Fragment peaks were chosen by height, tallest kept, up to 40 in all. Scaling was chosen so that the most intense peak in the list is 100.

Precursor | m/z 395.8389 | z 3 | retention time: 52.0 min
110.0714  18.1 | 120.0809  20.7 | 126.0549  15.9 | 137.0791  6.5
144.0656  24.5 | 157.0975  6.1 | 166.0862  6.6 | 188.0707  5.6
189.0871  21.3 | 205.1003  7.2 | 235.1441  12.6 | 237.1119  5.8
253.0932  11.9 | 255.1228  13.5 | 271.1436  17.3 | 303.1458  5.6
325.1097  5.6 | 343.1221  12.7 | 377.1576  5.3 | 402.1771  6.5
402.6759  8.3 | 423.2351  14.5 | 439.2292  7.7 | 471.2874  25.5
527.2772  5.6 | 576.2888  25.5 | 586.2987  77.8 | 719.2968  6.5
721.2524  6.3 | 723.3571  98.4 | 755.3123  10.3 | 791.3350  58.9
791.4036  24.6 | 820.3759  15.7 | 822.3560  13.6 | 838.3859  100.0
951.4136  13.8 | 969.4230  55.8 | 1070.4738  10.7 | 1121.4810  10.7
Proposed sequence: DTMDHYRTF (99%)
Precursor mass error: +2.4 ppm
Matched intensity: 57%
Bonds covered: 7 of 8
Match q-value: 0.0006
Species: Homo sapiens
Order taken from the database: R7-T8
Identified fragments:
- 166.09: y1
- 423.24: y3
- 586.30: y4
- 723.36: y5
- 838.39: y6
- 969.42: y7
- 1070.47: y8
- 820.38: y6-H2O
- 951.41: y7-H2O
- 189.09: a2
- 253.09: int(DH)
- 110.07: H immonium
- 120.08: F immonium

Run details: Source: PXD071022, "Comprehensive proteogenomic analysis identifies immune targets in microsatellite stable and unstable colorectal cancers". Sample: Homo sapiens. No protease was used to prepare these peptides. Instrument of acquisition: Orbitrap Ascend.